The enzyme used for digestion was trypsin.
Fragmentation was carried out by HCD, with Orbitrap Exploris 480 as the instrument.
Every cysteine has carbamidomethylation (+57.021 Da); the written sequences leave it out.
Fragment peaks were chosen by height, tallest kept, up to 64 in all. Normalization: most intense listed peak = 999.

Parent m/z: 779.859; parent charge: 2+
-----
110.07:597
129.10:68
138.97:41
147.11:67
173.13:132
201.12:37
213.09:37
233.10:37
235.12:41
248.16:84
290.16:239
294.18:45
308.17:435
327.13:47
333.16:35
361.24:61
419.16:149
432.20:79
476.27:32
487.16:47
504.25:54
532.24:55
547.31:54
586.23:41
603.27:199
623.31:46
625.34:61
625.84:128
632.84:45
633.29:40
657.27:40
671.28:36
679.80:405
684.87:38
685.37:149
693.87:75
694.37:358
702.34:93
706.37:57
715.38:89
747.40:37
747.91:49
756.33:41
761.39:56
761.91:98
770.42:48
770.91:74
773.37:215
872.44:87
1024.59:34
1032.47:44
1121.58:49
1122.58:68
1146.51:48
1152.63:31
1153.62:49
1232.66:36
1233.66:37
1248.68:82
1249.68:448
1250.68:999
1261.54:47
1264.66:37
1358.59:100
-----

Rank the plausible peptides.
{"SIPDNCVAVGNPCR": "99%"}

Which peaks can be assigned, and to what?
173.13 [a2+], 201.12 [b2+], 327.13 [internal PDN], 432.20 [y3+], 487.16 [internal PDNC], 586.23 [internal PDNCV], 603.27 [y5+], 657.27 [internal PDNCVA], 671.28 [y12-NH3++], 679.80 [y12++], 702.34 [y6+], 773.37 [y7+], 872.44 [y8+], 1032.47 [y9+], 1146.51 [y10+], 1261.54 [y11+], 1358.59 [y12+]

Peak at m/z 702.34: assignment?
The ion y6+ gives the peak at m/z 702.34; it corresponds to the last 6 residues (VGNPCR), charge 1+.